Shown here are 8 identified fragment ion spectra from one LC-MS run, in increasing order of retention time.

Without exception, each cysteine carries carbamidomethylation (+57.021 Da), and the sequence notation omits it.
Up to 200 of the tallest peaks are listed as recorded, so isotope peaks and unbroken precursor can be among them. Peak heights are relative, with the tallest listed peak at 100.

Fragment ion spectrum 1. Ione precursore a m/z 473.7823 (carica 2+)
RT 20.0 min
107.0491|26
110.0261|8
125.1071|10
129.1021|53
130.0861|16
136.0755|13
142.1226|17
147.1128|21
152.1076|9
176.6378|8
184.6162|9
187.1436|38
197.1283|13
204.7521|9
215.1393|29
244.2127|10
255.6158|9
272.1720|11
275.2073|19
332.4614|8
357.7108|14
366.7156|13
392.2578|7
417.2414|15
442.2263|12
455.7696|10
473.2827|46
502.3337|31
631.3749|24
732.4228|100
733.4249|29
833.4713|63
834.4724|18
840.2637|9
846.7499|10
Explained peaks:
- 147.1128: y1 +K
- 275.2073: y2 +K
- 502.3337: y5 +GGI
- 631.3749: y6 +E
- 732.4228: y7 +T
- 366.7156: y7^2
- 833.4713: y8 +T
- 417.2414: y8^2
- 215.1393: b2 +LT
- 129.1021: y1-18
- 130.0861: y1-17
- 357.7108: y7-18^2
- 197.1283: b2-18
- 187.1436: a2
- 733.4249: y7 M+1
- 834.4724: y8 M+1
Best match: LTTEGGIKK (very strong, 99%)

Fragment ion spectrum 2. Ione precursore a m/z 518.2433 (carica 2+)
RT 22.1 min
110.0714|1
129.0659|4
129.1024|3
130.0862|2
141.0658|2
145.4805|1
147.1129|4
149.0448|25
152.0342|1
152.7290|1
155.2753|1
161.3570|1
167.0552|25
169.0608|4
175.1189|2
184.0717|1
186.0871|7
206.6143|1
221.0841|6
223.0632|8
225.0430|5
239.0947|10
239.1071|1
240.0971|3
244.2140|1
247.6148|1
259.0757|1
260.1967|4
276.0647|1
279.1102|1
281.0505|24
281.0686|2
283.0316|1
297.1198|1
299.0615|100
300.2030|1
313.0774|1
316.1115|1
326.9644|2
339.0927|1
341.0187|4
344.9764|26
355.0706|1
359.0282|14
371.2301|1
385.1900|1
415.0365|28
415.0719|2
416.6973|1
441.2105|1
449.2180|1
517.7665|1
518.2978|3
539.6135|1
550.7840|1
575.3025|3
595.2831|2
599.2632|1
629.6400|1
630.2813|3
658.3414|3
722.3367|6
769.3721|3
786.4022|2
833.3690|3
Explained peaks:
- 147.1129: y1 +K
- 260.1967: y2 +L
- 575.3025: y5 +ADE
- 722.3367: y6 +M[Oxidation]
- 186.0871: b2 +GQ
- 129.1024: y1-18
- 130.0862: y1-17
- 371.2301: y3-18
- 658.3414: y6-64
- 786.4022: y7-64
- 833.3690: y7-17
- 416.6973: y7-18^2
- 169.0608: b2-17
- 297.1198: b3-17
Best match: GQQM[Oxidation]ADELK (strong, 90%)

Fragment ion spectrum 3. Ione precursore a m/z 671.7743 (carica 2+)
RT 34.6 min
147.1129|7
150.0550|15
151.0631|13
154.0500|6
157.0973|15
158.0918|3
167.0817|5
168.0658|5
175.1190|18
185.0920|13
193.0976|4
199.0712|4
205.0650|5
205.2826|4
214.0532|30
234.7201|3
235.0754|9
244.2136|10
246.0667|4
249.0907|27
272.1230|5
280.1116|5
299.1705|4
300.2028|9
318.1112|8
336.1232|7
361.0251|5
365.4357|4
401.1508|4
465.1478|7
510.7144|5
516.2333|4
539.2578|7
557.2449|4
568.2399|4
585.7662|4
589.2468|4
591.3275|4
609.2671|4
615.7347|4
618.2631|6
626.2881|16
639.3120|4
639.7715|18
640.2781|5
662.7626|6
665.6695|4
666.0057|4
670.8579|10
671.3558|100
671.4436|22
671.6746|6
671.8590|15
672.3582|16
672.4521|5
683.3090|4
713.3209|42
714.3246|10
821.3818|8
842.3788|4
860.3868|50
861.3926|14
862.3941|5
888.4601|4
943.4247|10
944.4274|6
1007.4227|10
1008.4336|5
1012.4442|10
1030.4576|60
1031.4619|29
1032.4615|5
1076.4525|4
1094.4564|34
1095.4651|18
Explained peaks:
- 175.1190: y1 +R
- 539.2578: y4 +SNY
- 626.2881: y5 +S
- 713.3209: y6 +S
- 860.3868: y7 +F
- 1007.4227: y8 +M[Oxidation]
- 1094.4564: y9 +S
- 249.0907: b2 +TM[Oxidation]
- 336.1232: b3 +S
- 158.0918: y1-17
- 609.2671: y5-17
- 842.3788: y7-18
- 943.4247: y8-64
- 1030.4576: y9-64
- 1076.4525: y9-18
- 185.0920: b2-64
- 272.1230: b3-64
- 318.1112: b3-18
- 465.1478: b4-18
- 639.7715: p-64^2
- 662.7626: p-18^2
- 235.0754: int M[Oxidation]S
- 640.2781: p-64^2 M+1
- 714.3246: y6 M+1
- 861.3926: y7 M+1
- 862.3941: y7 M+2
- 944.4274: y8-64 M+1
- 1008.4336: y8 M+1
- 1031.4619: y9-64 M+1
- 1032.4615: y9-64 M+2
- 1095.4651: y9 M+1
Best match: TM[Oxidation]SM[Oxidation]FSSSNYR (very strong, 99%)

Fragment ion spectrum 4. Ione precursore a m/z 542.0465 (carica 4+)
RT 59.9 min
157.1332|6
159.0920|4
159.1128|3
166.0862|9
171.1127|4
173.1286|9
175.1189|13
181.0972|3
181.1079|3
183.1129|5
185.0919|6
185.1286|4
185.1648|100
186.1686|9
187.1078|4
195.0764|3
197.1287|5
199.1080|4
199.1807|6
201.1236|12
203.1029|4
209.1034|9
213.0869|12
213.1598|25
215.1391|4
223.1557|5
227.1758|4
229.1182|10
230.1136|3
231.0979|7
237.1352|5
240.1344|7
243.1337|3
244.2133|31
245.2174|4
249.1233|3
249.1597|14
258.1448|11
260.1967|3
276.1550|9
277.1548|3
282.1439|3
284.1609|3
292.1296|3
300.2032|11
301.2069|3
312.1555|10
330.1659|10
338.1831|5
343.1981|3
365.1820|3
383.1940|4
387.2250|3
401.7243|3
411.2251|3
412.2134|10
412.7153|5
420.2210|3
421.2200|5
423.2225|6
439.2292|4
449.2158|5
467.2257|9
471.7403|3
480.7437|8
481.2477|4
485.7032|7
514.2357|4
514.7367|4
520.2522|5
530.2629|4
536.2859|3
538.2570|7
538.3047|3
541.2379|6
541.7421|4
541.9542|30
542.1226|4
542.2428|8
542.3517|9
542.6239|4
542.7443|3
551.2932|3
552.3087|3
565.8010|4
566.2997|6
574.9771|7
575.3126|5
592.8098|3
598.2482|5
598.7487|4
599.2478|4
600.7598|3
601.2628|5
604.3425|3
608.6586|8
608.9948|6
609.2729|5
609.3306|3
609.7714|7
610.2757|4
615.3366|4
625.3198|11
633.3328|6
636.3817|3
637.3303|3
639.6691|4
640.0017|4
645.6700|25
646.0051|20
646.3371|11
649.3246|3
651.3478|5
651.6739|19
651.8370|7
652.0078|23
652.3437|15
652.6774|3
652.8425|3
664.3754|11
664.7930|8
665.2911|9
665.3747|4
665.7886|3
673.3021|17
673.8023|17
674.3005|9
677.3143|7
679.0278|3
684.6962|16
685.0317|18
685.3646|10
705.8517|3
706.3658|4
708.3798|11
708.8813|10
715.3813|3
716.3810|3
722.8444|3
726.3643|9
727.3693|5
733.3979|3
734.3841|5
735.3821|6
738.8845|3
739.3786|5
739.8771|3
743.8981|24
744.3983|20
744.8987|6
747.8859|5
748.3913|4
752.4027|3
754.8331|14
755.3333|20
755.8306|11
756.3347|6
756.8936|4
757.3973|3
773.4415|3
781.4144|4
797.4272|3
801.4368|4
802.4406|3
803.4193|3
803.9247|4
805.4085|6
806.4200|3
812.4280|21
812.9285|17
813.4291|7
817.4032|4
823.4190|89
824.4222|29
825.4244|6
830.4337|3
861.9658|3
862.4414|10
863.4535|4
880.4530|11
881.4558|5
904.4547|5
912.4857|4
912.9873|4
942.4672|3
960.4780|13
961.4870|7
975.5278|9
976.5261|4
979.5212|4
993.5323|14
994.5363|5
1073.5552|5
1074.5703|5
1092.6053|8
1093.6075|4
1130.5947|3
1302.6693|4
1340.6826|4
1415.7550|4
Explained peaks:
- 276.1550: y2 +EK
- 423.2225: y3 +F
- 625.3198: y5 +TT
- 726.3643: y6 +T
- 823.4190: y7 +P
- 412.2134: y7^2
- 960.4780: y8 +H
- 480.7437: y8^2
- 1073.5552: y9 +L
- 1302.6693: y11 +TQ
- 651.8370: y11^2
- 1415.7550: y12 +L
- 708.3798: y12^2
- 743.8981: y13^2 +A
- 812.4280: y14^2 +H
- 861.9658: y15^2 +V
- 574.9771: y15^3
- 912.4857: y16^2 +T
- 608.6586: y16^3
- 651.6739: y17^3 +E
- 684.6962: y18^3 +V
- 213.1598: b2 +LV
- 1092.6053: b10
- 258.1448: y2-18
- 805.4085: y7-18
- 942.4672: y8-18
- 471.7403: y8-18^2
- 735.3821: y13-17^2
- 803.4193: y14-18^2
- 185.1648: a2
- 157.1332: int AL-28
- 171.1127: int PT-28
- 173.1286: int TV-28
- 181.0972: int PT-18
- 181.1079: int HA-28
- 183.1129: int TV-18
- 185.0919: int TT-18
- 185.1286: int AL
- 197.1287: int LT-18
- 199.1080: int PT
- 201.1236: int TV
- 203.1029: int TT
- 209.1034: int HA
- 213.0869: int ET-18
- 215.1391: int LT
- 229.1182: int VE
- 230.1136: int TQ
- 231.0979: int ET
- 237.1352: int VH
- 249.1233: int TF
- 312.1555: int VET-18
- 330.1659: int VET
- 338.1831: int TVH
- 343.1981: int LTQ
- 467.2257: int ETVH
- 677.3143: int PTTTFE
- 186.1686: a2 M+1
- 412.7153: y7^2 M+1
- 481.2477: y8^2 M+1
- 575.3126: y15^3 M+1
- 608.9948: y16^3 M+1
- 609.3306: y16^3 M+2
- 652.0078: y17^3 M+1
- 652.3437: y17^3 M+2
- 652.6774: y17^3 M+3
- 685.0317: y18^3 M+1
- 685.3646: y18^3 M+2
- 708.8813: y12^2 M+1
- 727.3693: y6 M+1
- 744.3983: y13^2 M+1
- 744.8987: y13^2 M+2
- 803.9247: y14-18^2 M+1
- 812.9285: y14^2 M+1
- 813.4291: y14^2 M+2
- 824.4222: y7 M+1
- 825.4244: y7 M+2
- 912.9873: y16^2 M+1
- 961.4870: y8 M+1
- 1093.6075: b10 M+1
Best match: LVETVHALTQLHPTTTFEK (very strong, 99%)

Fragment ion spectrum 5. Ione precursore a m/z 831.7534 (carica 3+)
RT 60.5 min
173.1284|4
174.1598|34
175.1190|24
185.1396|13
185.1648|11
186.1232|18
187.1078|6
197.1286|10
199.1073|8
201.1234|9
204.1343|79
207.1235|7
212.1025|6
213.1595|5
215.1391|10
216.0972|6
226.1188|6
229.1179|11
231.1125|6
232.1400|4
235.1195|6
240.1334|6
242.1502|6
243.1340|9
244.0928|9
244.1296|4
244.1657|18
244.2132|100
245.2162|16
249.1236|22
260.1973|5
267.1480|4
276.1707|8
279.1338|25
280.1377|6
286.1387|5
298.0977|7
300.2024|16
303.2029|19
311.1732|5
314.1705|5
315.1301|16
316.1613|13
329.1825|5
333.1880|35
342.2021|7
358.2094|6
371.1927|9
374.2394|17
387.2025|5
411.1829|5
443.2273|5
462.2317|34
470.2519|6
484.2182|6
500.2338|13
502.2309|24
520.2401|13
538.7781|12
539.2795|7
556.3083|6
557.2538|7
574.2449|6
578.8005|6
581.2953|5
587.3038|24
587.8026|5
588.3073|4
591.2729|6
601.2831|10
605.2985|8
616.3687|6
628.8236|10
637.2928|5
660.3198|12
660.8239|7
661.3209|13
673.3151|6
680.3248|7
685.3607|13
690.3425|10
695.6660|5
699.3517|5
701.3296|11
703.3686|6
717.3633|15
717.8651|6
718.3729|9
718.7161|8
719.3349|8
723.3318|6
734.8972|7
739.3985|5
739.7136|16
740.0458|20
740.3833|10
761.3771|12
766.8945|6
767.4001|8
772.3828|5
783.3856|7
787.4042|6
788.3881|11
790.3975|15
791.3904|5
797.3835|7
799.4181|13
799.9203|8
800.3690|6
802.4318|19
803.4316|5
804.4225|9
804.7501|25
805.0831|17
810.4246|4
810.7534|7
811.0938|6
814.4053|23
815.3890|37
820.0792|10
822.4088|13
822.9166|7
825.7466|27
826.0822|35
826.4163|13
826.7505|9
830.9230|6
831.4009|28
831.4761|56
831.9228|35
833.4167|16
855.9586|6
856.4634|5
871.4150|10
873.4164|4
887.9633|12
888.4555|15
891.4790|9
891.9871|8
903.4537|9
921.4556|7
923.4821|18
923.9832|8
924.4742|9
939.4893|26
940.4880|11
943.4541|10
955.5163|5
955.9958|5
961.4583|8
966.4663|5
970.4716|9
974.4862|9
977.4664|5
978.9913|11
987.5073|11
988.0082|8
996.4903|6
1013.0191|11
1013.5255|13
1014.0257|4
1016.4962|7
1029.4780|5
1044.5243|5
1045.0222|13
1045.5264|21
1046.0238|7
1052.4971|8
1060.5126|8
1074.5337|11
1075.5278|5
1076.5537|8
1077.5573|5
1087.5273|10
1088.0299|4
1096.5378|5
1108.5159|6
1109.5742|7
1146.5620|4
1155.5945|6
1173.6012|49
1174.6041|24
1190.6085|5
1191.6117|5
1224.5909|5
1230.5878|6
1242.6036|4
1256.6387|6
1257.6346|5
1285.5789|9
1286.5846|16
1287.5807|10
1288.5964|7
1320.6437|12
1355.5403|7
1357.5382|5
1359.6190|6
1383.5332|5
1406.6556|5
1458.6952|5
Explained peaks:
- 204.1343: y2 +GK
- 303.2029: y3 +V
- 374.2394: y4 +A
- 616.3687: y6 +LE
- 802.4318: y8 +GE
- 939.4893: y9 +H
- 470.2519: y9^2
- 1076.5537: y10 +H
- 538.7781: y10^2
- 717.3633: y13^2 +LM[Oxidation]P
- 766.8945: y14^2 +V
- 887.9633: y16^2 +LE
- 923.4821: y17^2 +A
- 987.5073: y18^2 +Q
- 1045.0222: y19^2 +D
- 739.7136: y20^3 +K
- 520.2401: b4
- 719.3349: b6 +QA
- 961.4583: b8 +LE
- 1173.6012: b10 +VL
- 587.3038: b10^2
- 1320.6437: b11 +M[Oxidation]
- 186.1232: y2-18
- 187.1078: y2-17
- 1256.6387: y12-64
- 685.3607: y13-64^2
- 734.8972: y14-64^2
- 822.4088: y15-18^2
- 855.9586: y16-64^2
- 891.4790: y17-64^2
- 978.9913: y18-17^2
- 1013.0191: y19-64^2
- 387.2025: b3-18
- 502.2309: b4-18
- 701.3296: b6-18
- 814.4053: b7-18
- 815.3890: b7-17
- 943.4541: b8-18
- 1155.5945: b10-18
- 578.8005: b10-17^2
- 1087.5273: b19-17^2
- 249.1236: a2
- 810.4246: p-64^3
- 825.7466: p-18^3
- 314.1705: int ALE
- 315.1301: int DQA
- 342.2021: int LEV
- 443.2273: int KDQA
- 539.2795: y10^2 M+1
- 587.8026: b10^2 M+1
- 588.3073: b10^2 M+2
- 717.8651: y13^2 M+1
- 718.3729: y13^2 M+2
- 740.0458: y20^3 M+1
- 740.3833: y20^3 M+2
- 767.4001: y14^2 M+1
- 803.4316: y8 M+1
- 810.7534: p-64^3 M+1
- 811.0938: p-64^3 M+2
- 822.9166: y15-18^2 M+1
- 826.0822: p-18^3 M+1
- 826.4163: p-18^3 M+2
- 826.7505: p-18^3 M+3
- 856.4634: y16-64^2 M+1
- 891.9871: y17-64^2 M+1
- 923.9832: y17^2 M+1
- 940.4880: y9 M+1
- 988.0082: y18^2 M+1
- 1013.5255: y19-64^2 M+1
- 1014.0257: y19-64^2 M+2
- 1045.5264: y19^2 M+1
- 1046.0238: y19^2 M+2
- 1077.5573: y10 M+1
- 1088.0299: b19-17^2 M+1
- 1174.6041: b10 M+1
- 1257.6346: y12-64 M+1
Best match: EFKDQALEVLM[Oxidation]PHHGELEAVGK (very strong, 99%)

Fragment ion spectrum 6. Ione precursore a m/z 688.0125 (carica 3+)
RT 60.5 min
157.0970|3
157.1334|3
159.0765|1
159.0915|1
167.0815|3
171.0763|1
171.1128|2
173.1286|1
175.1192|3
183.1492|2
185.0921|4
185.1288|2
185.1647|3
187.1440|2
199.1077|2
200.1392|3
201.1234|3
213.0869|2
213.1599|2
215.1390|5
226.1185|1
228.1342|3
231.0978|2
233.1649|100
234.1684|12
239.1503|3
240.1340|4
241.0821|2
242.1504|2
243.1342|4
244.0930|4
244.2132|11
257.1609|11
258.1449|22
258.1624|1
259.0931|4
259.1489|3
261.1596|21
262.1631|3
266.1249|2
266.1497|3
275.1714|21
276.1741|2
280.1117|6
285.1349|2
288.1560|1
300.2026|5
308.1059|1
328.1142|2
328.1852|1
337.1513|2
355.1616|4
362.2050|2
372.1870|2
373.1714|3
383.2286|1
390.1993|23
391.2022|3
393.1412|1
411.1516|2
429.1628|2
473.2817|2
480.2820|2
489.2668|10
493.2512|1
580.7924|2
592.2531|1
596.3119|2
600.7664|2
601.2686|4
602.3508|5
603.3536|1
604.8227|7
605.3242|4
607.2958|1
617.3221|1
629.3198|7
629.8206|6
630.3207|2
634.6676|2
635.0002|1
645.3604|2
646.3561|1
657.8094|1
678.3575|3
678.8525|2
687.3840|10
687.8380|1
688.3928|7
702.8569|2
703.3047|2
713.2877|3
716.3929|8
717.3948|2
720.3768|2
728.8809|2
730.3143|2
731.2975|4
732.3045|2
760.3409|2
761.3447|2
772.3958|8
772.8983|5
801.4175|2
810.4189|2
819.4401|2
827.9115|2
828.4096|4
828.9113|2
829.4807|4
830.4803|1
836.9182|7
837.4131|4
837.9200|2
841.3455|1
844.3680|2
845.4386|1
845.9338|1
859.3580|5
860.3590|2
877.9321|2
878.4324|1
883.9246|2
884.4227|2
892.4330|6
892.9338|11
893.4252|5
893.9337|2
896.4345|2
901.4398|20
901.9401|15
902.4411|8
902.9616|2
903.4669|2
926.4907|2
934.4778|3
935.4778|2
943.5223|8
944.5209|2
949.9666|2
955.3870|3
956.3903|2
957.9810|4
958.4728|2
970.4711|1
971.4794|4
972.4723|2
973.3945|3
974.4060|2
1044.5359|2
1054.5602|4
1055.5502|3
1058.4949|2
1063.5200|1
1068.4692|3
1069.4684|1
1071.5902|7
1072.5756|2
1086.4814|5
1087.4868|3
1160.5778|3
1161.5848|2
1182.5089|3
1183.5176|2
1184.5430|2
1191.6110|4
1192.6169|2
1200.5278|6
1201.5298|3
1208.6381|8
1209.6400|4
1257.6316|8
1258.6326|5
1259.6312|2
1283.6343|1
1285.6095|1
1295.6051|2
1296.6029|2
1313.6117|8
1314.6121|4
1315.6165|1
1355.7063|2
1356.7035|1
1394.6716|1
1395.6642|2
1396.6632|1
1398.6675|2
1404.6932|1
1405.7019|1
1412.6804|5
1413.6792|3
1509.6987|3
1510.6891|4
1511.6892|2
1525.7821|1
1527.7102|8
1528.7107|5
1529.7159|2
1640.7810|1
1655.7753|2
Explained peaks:
- 275.1714: y2 +QK
- 489.2668: y4 +VD
- 602.3508: y5 +L
- 716.3929: y6 +N
- 829.4807: y7 +L
- 943.5223: y8 +N
- 1208.6381: y10 +HQ
- 604.8227: y10^2
- 1355.7063: y11 +F
- 678.3575: y11^2
- 728.8809: y12^2 +T
- 772.3958: y13^2 +S
- 901.4398: y15^2 +EE
- 957.9810: y16^2 +I
- 261.1596: b2 +FI
- 390.1993: b3 +E
- 836.9182: b14^2
- 257.1609: y2-18
- 258.1449: y2-17
- 372.1870: y3-18
- 373.1714: y3-17
- 926.4907: y8-17
- 1054.5602: y9-17
- 1191.6110: y10-17
- 596.3119: y10-17^2
- 1525.7821: y13-18
- 892.4330: y15-18^2
- 892.9338: y15-17^2
- 827.9115: b14-18^2
- 828.4096: b14-17^2
- 233.1649: a2
- 362.2050: a3
- 185.1647: int LV-28
- 200.1392: int NL-28
- 213.1599: int LV
- 215.1390: int IE-28
- 228.1342: int NL
- 231.0978: int EE-28
- 241.0821: int EE-18
- 243.1342: int IE
- 244.0930: int DQ
- 259.0931: int EE
- 266.1249: int HQ
- 285.1349: int FH
- 328.1852: int LVD
- 493.2512: int HQNL
- 234.1684: a2 M+1
- 258.1624: y2-18 M+1
- 259.1489: y2-17 M+1
- 262.1631: b2 M+1
- 276.1741: y2 M+1
- 391.2022: b3 M+1
- 603.3536: y5 M+1
- 605.3242: y10^2 M+1
- 717.3948: y6 M+1
- 772.8983: y13^2 M+1
- 828.9113: b14-17^2 M+1
- 830.4803: y7 M+1
- 837.4131: b14^2 M+1
- 837.9200: b14^2 M+2
- 901.9401: y15^2 M+1
- 902.4411: y15^2 M+2
- 944.5209: y8 M+1
- 1192.6169: y10-17 M+1
- 1209.6400: y10 M+1
- 1356.7035: y11 M+1
Best match: FIEESTFHQNLNLVDQK (very strong, 99%)

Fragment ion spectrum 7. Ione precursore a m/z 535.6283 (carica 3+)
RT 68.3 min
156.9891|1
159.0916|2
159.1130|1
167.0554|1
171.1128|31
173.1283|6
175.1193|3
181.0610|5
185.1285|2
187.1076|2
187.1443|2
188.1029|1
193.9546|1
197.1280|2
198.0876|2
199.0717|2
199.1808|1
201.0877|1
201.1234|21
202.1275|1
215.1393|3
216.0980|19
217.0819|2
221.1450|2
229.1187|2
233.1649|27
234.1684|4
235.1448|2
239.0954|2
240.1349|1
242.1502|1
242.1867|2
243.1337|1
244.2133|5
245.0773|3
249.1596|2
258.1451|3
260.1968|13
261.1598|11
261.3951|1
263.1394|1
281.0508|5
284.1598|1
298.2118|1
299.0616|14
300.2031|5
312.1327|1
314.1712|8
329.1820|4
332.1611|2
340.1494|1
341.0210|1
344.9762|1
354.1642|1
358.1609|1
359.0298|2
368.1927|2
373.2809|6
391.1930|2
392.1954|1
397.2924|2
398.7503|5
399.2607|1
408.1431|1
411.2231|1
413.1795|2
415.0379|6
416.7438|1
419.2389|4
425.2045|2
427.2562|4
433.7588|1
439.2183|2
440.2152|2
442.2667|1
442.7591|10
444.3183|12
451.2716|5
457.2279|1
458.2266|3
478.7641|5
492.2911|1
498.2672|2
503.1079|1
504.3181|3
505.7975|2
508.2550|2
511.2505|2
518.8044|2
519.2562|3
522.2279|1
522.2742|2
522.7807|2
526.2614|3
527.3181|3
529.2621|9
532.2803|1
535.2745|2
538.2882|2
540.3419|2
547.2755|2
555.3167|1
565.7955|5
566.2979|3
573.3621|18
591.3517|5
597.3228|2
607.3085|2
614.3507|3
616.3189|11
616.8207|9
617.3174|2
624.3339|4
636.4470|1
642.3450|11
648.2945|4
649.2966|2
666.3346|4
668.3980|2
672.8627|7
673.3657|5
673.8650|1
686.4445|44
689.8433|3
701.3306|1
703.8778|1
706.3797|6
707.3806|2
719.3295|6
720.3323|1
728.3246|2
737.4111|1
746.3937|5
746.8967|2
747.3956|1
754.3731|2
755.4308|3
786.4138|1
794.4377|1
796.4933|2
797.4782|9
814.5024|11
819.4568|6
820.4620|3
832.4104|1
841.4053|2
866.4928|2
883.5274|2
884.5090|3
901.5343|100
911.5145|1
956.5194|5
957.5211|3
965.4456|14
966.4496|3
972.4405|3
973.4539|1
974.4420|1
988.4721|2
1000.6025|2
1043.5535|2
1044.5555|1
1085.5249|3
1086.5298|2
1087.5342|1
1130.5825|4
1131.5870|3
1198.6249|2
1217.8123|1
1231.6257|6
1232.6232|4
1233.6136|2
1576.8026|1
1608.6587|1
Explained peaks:
- 260.1968: y2 +LK
- 504.3181: y4 +PF
- 591.3517: y5 +S
- 706.3797: y6 +D
- 819.4568: y7 +L
- 956.5194: y8 +H
- 478.7641: y8^2
- 1043.5535: y9 +S
- 522.2742: y9^2
- 1130.5825: y10 +S
- 565.7955: y10^2
- 1231.6257: y11 +T
- 616.3189: y11^2
- 672.8627: y12^2 +I
- 746.3937: y13^2 +F
- 261.1598: b2 +IF
- 786.4138: b7
- 242.1867: y2-18
- 607.3085: y11-18^2
- 233.1649: a2
- 234.1684: a2 M+1
- 522.7807: y9^2 M+1
- 566.2979: y10^2 M+1
- 616.8207: y11^2 M+1
- 617.3174: y11^2 M+2
- 673.3657: y12^2 M+1
- 673.8650: y12^2 M+2
- 707.3806: y6 M+1
- 746.8967: y13^2 M+1
- 747.3956: y13^2 M+2
- 820.4620: y7 M+1
- 957.5211: y8 M+1
- 1044.5555: y9 M+1
- 1131.5870: y10 M+1
- 1232.6232: y11 M+1
Best match: IFITSSHLDSPFLK (very strong, 99%)
Likely interfering peptide: AVSQLEALLK [z=2] - b2 171.1128, b3 258.1451, y3 373.2809, y4 444.3183, y5 573.3621, y6 686.4445, y7 814.5024, y8 901.5343, y9 1000.6025

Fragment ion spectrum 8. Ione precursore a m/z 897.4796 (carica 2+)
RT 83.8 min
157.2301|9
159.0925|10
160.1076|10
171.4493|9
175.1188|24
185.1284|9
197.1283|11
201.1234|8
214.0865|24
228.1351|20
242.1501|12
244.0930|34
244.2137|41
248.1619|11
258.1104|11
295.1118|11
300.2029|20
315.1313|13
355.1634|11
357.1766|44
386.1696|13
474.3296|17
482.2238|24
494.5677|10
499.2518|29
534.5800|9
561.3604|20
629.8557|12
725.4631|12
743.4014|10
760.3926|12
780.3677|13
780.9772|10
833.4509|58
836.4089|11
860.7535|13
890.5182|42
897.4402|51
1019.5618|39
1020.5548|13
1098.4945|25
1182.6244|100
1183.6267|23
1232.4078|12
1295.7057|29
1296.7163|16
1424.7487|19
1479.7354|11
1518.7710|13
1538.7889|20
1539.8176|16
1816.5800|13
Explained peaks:
- 248.1619: y2 +TK
- 474.3296: y4 +LL
- 561.3604: y5 +S
- 890.5182: y8 +TEV
- 1019.5618: y9 +E
- 1182.6244: y10 +Y
- 1295.7057: y11 +L
- 1424.7487: y12 +E
- 1538.7889: y13 +N
- 499.2518: b5
- 482.2238: b5-17
- 357.1766: int INE
- 1183.6267: y10 M+1
- 1296.7163: y11 M+1
Best match: AAINELYETEVSLLTK (very strong, 99%)

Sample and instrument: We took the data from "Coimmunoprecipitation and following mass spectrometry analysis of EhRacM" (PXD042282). The biological source of the sample is Entamoeba histolytica HM-1:IMSS. The sample: strain: HM-1:IMSS; material: trophozoites; genotype: HA-EhRacM overexpression; treatment: DSP crosslinking; medium: BIS medium; extract: anti-HA co-immunoprecipitation eluate. Proteolytic enzyme: trypsin. Acquisition was done on Orbitrap Fusion Lumos.